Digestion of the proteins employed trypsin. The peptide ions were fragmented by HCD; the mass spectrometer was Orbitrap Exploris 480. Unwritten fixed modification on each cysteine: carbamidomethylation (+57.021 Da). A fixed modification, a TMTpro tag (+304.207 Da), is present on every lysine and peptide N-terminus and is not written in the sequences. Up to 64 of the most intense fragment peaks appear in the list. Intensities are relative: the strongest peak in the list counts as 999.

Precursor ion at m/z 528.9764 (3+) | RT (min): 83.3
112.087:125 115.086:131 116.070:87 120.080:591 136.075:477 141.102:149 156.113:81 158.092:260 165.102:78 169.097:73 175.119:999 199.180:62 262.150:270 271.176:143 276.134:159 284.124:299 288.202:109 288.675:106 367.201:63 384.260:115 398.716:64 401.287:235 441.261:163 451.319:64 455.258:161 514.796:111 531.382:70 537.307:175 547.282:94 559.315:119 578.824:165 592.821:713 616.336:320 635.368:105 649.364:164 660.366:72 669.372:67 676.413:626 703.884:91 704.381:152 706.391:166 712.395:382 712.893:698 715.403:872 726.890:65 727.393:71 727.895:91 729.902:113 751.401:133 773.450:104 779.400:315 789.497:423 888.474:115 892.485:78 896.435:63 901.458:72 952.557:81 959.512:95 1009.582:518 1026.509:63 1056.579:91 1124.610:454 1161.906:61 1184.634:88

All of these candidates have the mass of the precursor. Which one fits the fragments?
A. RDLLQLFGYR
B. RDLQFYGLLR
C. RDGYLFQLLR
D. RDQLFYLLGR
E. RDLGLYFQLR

Candidate C, RDGYLFQLLR.

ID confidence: firm, 99%
Annotation:
y1	175.119
b7^2	592.821
y5	676.413
immonium F	120.080
y8	1009.582
immonium Y	136.075
y9	1124.610
y6	789.497
b3-NH3	616.336
b4-NH3	779.400
y1-NH3	158.092
y3	401.287
b8^2	649.364
b5^2	455.258
internal FQ	276.134
y2-NH3	271.176
immonium R-NH3	112.087
b2-NH3	559.315
y3-NH3	384.260
y2	288.202
b2^2	288.675
b6	1056.579
b7	1184.634
y7	952.557
b5-NH3	892.485
b4^2	398.716